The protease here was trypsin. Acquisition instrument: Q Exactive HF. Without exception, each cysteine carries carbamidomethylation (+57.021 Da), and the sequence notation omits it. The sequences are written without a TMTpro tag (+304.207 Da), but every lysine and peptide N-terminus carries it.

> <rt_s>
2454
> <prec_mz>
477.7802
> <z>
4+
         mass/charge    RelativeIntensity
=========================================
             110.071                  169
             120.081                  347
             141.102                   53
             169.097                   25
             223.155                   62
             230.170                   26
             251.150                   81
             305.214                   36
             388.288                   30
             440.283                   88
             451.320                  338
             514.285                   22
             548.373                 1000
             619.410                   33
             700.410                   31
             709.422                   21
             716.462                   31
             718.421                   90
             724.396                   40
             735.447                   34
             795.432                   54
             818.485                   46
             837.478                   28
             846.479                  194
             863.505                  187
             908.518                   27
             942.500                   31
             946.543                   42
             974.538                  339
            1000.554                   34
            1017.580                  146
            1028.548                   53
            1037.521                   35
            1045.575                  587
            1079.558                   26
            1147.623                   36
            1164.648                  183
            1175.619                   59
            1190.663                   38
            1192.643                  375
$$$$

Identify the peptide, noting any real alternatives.
HLYQQAFPAPK (prob. 99%)

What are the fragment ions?
y1 = 451.320 | y2 = 548.373 | y3 = 619.410 | y4 = 716.462 | b3 = 718.421 | b4 = 846.479 | b5 = 974.538 | b6 = 1045.575 | b7 = 1192.643 | b3-H2O = 700.410 | b6-NH3 = 1028.548 | b6-H2O 2+ = 514.285 | b7-NH3 = 1175.619 | a4 = 818.485 | a5 = 946.543 | a6 = 1017.580 | a7 = 1164.648 | int(PA-CO) = 141.102 | int(PA) = 169.097 | imm(H) = 110.071 | imm(F) = 120.081 | tag ion = 305.214

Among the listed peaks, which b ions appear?
b3, b4, b5, b6 and b7.

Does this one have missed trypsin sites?
Zero missed sites.

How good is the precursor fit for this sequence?
The calculated m/z comes out at 477.7801, for an error of +0.1 ppm.

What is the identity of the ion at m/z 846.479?
Identity of m/z 846.479: b4 - the first 4 residues (HLYQ), charge 1+.